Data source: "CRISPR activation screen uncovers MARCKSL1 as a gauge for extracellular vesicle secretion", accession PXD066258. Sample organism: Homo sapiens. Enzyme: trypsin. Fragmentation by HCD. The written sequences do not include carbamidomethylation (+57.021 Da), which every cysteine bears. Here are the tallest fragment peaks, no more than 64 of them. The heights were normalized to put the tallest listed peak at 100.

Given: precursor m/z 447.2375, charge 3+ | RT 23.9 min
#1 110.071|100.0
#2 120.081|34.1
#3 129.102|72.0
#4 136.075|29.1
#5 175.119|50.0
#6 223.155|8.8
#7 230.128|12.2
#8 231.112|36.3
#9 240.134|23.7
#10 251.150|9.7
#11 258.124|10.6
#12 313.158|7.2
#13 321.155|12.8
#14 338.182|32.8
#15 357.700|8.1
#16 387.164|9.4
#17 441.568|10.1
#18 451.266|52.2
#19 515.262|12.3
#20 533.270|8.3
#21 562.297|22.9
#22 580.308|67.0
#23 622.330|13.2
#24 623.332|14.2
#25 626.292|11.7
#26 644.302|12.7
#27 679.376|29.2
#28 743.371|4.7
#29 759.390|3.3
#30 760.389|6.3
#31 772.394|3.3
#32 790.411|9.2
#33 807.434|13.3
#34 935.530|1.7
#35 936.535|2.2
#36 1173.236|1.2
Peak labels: 175.119 is y_1, 338.182 is y_2, 451.266 is y_3, 580.308 is y_4, 679.376 is y_5, 807.434 is y_6, 935.530 is y_7, 533.270 is b_4, 321.155 is y_2-17, 562.297 is y_4-18, 790.411 is y_6-17, 258.124 is b_2-18, 387.164 is b_3-18, 515.262 is b_4-18, 644.302 is b_5-17, 743.371 is b_6-17, 120.081 is immonium F, 136.075 is immonium Y
Ranked matches:
1. QFEKQVELYR, 0.99
Mods: none
Monoisotopic mass: 1338.6932 Da
Explained intensity: 55%
Backbone bonds with an ion: 7 of 9
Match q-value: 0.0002
From protein: Cytoplasmic dynein 1 heavy chain 1 (DYNC1H1, Q14204)
Observed mass: 1338.691 Da
Residues whose order the peaks leave open: Q1-E3